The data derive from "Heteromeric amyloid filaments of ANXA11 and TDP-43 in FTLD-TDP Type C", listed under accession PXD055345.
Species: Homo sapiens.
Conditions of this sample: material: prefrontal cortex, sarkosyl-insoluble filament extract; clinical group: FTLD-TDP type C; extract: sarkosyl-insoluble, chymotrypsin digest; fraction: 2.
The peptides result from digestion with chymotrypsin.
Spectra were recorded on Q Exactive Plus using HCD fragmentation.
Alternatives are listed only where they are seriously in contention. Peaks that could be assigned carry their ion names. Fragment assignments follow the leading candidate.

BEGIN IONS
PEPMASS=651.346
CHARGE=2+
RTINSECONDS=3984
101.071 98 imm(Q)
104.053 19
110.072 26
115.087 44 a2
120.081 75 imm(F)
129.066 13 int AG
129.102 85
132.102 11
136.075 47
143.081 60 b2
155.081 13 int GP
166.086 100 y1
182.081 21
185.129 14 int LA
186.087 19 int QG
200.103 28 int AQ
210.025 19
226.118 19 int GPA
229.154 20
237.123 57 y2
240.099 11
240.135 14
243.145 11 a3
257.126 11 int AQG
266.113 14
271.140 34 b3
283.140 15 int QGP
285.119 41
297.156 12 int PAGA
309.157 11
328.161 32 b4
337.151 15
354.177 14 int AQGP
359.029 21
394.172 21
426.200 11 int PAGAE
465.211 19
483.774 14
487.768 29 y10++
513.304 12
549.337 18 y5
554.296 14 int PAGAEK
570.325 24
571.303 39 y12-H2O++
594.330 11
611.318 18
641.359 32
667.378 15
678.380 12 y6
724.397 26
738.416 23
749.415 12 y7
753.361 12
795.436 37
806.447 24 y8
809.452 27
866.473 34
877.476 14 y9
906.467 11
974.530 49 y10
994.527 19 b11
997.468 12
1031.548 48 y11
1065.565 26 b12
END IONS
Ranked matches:
1. AAQGPAGAEKLAAF (99%)
PTMs: none
Elemental formula: C58H92N16O18
Theoretical neutral mass: 1300.6776 Da
Explained intensity: 58%
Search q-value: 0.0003
From protein: Vacuolar protein sorting-associated protein 51 homolog (VPS51, Q9UID3)
Protein positions: 327-340
Precursor neutral mass: 1300.677 Da
Residues the ladder does not order: K10-L11